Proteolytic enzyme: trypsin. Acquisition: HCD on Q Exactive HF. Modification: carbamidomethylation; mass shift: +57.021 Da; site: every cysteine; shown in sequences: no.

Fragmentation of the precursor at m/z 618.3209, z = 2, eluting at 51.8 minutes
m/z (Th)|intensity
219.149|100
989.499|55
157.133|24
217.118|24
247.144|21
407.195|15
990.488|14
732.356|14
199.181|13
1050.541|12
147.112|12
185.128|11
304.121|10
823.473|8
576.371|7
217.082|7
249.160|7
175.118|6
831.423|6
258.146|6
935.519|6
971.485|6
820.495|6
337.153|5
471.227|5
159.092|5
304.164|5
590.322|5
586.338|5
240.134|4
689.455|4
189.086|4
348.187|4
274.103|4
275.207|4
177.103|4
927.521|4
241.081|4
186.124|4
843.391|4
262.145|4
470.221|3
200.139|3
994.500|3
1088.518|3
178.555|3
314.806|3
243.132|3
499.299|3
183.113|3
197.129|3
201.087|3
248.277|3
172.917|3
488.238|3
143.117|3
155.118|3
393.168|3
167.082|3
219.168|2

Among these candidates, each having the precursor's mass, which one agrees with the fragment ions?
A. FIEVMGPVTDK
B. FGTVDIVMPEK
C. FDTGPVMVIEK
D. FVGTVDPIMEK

FVGTVDPIMEK, choice D. Matched b and y ion counts: 3 for A, 2 for B, 1 for C and 7 for D.

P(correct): 99%
Fragment ions:
219.149 a2
989.499 y9
247.144 b2
407.195 y3
732.356 y6
147.112 y1
831.423 y7
258.146 y2-H2O
971.485 y9-H2O
471.227 int PIME
304.164 b3